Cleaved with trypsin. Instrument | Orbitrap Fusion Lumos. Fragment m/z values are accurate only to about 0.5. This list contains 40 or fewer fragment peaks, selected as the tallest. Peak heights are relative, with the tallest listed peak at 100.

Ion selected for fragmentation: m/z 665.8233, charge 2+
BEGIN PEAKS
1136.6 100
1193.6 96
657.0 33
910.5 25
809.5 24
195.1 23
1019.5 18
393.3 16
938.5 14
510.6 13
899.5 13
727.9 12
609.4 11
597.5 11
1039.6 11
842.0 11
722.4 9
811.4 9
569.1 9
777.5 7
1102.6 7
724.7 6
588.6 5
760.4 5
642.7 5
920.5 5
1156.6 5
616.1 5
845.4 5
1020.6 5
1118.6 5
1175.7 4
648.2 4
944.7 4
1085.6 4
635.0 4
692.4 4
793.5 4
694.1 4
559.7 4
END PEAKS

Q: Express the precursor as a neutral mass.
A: The value is 1329.632 Da, the product of (m/z − 1.00728) and 2.

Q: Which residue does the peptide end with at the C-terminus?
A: Arginine [R].

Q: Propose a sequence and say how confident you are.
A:
#1 HGPETSLTDFAR (very strong)

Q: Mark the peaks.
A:
m/z 1136.6: y10
m/z 1193.6: y11
m/z 657.0: precursor-H2O(2+)
m/z 910.5: y8
m/z 809.5: y7
m/z 195.1: b2
m/z 393.3: y3
m/z 938.5: b9
m/z 609.4: y5
m/z 597.5: y11(2+)
m/z 1039.6: y9
m/z 722.4: y6 or b7
m/z 569.1: y10(2+)
m/z 920.5: b9-H2O
m/z 1156.6: b11
m/z 1118.6: y10-H2O
m/z 1175.7: y11-H2O
m/z 1085.6: b10

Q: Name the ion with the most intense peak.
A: It is y10 at m/z 1136.6: the last 10 residues (PETSLTDFAR), charge 1+.

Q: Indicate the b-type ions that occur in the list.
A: b2, b9, b10 and b11.

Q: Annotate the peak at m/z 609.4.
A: The peak at m/z 609.4 belongs to y5, i.e. the last 5 residues (TDFAR), charge 1+.

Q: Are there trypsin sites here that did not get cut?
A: Zero missed sites.